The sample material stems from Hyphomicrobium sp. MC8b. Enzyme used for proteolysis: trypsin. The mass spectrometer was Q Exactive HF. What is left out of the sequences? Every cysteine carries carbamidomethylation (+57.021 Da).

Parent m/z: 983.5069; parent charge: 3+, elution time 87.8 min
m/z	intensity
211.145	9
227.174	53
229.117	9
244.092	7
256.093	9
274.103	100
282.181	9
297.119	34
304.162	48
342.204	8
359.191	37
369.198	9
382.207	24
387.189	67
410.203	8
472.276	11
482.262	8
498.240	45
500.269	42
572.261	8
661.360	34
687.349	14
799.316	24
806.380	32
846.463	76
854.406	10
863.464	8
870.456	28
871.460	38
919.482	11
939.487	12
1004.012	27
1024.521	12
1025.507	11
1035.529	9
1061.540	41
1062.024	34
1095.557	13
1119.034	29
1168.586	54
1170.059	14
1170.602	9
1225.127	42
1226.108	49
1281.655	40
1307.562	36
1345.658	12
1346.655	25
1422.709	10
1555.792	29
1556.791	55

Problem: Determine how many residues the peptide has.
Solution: A total of 27 residues.

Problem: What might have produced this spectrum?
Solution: SADILIVDDEADIRDLVAGILQDEGHR
P(correct): 99%

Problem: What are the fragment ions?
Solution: y3 +GHR = 369.20; y4 +E = 498.24; y7 +LQD = 854.41; y9 +GI = 1024.52; y10 +A = 1095.56; y13 +DLV = 1422.71; y15^2 +IR = 846.46; y17^2 +AD = 939.49; y18^2 +E = 1004.01; y19^2 +D = 1061.54; y20^2 +D = 1119.03; y21^2 +V = 1168.59; y22^2 +I = 1225.13; y23^2 +L = 1281.66; b3 +SAD = 274.10; b4 +I = 387.19; b5 +L = 500.27; b3-H2O = 256.09; b5-H2O = 482.26; a4 = 359.19; a5 = 472.28; int. IL = 227.17; int. DI = 229.12; int. QD = 244.09; int. DIL = 342.20

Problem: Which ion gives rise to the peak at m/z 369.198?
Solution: The peak at m/z 369.198 is the ion y3, which here means the last 3 residues (GHR), charge 1+.

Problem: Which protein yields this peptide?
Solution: Two-component system, NtrC family, nitrogen regulation response regulator NtrX (SAMN04488557_4015, A0A1I7NWG6, Hyphomicrobium facile), residues 2 to 28.

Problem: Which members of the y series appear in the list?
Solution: y3, y4, y7, y9, y10, y13, y15, y17, y18, y19, y20, y21, y22 and y23.

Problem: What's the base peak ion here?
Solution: You are looking at b3 at m/z 274.103, which corresponds to the first 3 residues (SAD), charge 1+.